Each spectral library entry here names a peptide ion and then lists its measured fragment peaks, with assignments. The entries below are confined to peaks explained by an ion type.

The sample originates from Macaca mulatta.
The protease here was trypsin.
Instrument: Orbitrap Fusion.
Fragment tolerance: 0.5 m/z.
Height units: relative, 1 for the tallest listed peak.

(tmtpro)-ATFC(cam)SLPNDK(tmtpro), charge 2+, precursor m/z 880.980
1385.75/0.13 <y9>
1311.65/0.13 <b9 M+1>
1310.74/0.39 <b9>
1284.70/0.09 <y8>
1137.71/0.13 <y7>
1081.51/0.61 <b7>
985.60/0.19 <b6 M+1>
984.57/0.69 <b6>
977.63/0.13 <y6>
966.54/0.13 <b6-H2O>
872.03/0.15 <p-H2O(2+)>
871.40/0.12 <b5>
784.42/0.12 <b4>
778.45/0.17 <y4 M+1>
777.53/1.00 <y4>
760.51/0.10 <y4-NH3>
624.45/0.08 <b3>
477.31/0.08 <b2>
451.36/0.32 <y1>
ID confidence: 99%

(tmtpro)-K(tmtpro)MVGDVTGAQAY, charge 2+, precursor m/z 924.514
1467.93/0.11 <b9>
1339.85/0.07 <b7>
1238.80/0.13 <b6>
1139.72/0.17 <b5>
1111.50/0.06 <y11>
967.71/0.13 <b3>
915.51/0.04 <p-H2O(2+)>
868.64/0.06 <b2>
834.04/0.90 <b11(2+)>
798.51/1.00 <b10(2+)>
737.57/0.08 <b1>
734.45/0.33 <b9(2+)>
709.39/0.06 <y7>
698.91/0.09 <b8(2+)>
670.41/0.19 <b7(2+)>
610.28/0.06 <y6>
ID confidence: 99%